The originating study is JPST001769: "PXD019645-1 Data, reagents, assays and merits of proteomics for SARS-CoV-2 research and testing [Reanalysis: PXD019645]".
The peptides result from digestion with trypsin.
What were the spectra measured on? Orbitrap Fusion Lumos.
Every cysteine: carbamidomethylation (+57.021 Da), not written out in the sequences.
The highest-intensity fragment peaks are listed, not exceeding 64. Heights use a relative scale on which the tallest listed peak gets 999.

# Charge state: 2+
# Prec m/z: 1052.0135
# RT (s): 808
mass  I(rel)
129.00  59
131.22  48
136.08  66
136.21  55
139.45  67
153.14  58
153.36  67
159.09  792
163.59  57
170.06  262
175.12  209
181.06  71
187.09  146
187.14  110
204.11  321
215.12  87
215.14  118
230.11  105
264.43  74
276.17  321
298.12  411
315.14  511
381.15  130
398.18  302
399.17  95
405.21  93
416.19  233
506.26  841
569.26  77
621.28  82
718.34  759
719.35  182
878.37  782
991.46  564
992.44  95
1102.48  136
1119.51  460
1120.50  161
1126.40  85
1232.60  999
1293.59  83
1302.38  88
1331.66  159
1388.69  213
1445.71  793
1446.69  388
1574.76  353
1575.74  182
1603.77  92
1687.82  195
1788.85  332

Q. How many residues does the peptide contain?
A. Residues: 18.

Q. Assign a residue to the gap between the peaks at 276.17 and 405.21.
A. Taking the difference yields 129.04, in agreement with glutamate (E), residue mass 129.04.

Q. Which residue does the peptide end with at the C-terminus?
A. Arginine (R)

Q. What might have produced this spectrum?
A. {"WQTLEGGVLQLCPDTETR": "confident"}

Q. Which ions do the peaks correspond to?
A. 1232.60 = y10, 506.26 = y4, 1445.71 = y13, 159.09 = W immonium, 878.37 = y7, 718.34 = y6, 991.46 = y8, 315.14 = b2, 1119.51 = y9, 298.12 = b2-NH3, 1574.76 = y14, 1788.85 = y16, 276.17 = y2, 398.18 = b3-H2O, 416.19 = b3, 1388.69 = y12, 175.12 = y1, 1687.82 = y15, 1331.66 = y11, 1102.48 = y9-NH3, 215.14 = TL internal, 187.14 = TL-CO internal, 230.11 = QT internal, 399.17 = b3-NH3, 405.21 = y3, 621.28 = y5

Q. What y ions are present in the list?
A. y1, y2, y3, y4, y5, y6, y7, y8, y9, y10, y11, y12, y13, y14, y15 and y16.

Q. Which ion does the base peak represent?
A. The ion at m/z 1232.60 is y10, corresponding to the last 10 residues (LQLCPDTETR), charge 1+.